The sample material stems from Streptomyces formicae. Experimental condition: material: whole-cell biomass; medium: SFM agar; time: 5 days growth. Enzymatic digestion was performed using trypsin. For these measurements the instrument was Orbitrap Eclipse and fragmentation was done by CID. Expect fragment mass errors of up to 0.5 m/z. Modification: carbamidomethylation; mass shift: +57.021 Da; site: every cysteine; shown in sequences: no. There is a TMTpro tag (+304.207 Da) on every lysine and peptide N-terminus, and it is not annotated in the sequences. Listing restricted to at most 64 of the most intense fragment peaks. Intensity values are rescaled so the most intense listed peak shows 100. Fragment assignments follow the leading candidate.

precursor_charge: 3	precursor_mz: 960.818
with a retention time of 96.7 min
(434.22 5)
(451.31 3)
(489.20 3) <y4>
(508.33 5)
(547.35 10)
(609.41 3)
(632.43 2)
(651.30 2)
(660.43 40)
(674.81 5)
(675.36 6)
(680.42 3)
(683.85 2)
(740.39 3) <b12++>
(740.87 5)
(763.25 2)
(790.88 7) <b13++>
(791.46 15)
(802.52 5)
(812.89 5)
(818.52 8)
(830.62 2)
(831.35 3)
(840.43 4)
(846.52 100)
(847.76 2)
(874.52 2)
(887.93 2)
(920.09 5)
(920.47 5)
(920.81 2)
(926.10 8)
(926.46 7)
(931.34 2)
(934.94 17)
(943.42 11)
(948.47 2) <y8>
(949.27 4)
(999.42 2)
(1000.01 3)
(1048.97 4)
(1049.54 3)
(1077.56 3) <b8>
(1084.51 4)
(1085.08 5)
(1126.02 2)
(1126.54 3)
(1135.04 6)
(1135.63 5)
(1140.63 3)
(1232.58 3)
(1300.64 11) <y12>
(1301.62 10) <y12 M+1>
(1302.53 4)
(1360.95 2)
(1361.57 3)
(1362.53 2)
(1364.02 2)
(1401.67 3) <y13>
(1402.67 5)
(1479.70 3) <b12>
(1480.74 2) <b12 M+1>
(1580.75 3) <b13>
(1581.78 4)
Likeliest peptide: GGTVTELDMSALTPAALCDALADQR
Confidence: 60%
Could also be: other [40%]
Neutral mass: 2879.432 Da